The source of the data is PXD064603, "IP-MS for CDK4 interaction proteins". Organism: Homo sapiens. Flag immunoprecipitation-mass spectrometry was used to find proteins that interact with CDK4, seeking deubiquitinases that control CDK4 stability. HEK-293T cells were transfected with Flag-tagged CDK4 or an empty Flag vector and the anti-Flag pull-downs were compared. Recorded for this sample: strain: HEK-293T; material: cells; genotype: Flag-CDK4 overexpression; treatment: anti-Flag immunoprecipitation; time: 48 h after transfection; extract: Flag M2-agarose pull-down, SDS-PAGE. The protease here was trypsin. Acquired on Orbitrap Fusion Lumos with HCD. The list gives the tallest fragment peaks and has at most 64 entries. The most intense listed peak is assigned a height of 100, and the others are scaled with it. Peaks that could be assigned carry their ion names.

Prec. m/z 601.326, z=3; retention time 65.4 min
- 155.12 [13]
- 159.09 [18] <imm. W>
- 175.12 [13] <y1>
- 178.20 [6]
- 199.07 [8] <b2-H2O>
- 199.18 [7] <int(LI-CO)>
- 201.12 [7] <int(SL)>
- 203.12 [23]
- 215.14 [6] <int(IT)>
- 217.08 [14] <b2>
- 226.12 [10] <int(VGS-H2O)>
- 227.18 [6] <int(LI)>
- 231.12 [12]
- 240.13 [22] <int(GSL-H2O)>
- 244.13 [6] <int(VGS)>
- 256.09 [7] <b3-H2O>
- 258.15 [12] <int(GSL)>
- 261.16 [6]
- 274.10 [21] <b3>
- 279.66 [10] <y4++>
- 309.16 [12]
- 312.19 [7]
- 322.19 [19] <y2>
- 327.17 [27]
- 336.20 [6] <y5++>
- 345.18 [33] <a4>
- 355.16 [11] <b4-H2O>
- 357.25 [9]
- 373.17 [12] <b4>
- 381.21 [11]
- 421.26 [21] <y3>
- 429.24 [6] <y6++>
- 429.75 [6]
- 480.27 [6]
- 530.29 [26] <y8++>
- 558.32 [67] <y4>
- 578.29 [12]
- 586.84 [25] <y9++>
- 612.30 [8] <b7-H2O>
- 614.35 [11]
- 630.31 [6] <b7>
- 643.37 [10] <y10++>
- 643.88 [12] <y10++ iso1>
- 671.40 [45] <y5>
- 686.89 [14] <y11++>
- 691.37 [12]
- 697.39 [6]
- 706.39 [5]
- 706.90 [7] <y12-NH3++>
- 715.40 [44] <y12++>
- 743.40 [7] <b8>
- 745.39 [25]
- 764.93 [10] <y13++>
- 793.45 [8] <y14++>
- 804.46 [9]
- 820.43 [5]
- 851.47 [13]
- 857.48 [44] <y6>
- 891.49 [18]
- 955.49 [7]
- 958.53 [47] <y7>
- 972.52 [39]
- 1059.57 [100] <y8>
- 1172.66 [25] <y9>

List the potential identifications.
1) TN[Deamidated]GVGSLITTWIHVFR: near certain, 98%

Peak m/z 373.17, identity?
The peak at m/z 373.17 is the ion b4, which here means the first 4 residues (TNGV), charge 1+.

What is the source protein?
Sulfate transporter (SLC26A2, P50443), residues 280 to 295.

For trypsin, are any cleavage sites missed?
Missed cleavages: none.

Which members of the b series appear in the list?
b2, b3, b4, b7 and b8.